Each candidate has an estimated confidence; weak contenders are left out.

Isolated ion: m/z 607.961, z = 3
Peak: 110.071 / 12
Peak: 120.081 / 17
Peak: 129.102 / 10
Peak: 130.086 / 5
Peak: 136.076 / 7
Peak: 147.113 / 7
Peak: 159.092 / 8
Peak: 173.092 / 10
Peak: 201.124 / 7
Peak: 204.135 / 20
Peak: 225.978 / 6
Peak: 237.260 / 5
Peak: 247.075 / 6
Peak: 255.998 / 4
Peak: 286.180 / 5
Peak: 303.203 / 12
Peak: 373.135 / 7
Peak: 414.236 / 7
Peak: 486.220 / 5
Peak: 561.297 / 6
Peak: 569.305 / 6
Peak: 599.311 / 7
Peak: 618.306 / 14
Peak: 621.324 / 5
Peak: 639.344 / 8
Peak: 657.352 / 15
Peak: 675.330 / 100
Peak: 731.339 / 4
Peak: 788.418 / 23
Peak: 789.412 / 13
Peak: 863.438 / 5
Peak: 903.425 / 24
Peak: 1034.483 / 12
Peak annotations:
129.10 → y1-H2O
130.09 → y1-NH3
147.11 → y1
173.09 → b2
204.14 → y2
247.08 → internal-MD
286.18 → b3
303.20 → y3
373.14 → internal-GGEE
414.24 → b4
561.30 → y5
618.31 → y6
639.34 → b7-H2O
657.35 → b7
675.33 → y7
788.42 → y8
903.43 → b9
Likeliest peptide: TAIQTAAMDMLGGEEVGK, 99%
Bond coverage: 12 of 17 | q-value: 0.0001 | Observed mass: 1820.861 Da

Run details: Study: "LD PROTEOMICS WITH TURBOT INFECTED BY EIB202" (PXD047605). Species: Scophthalmus maximus. Experimental condition: material: liver lipid droplets; time: 48 hours post-injection; treatment: PBS injection (control). The proteins were cleaved with trypsin. Mass spectrometer: Q Exactive HF. Fragmentation method: HCD.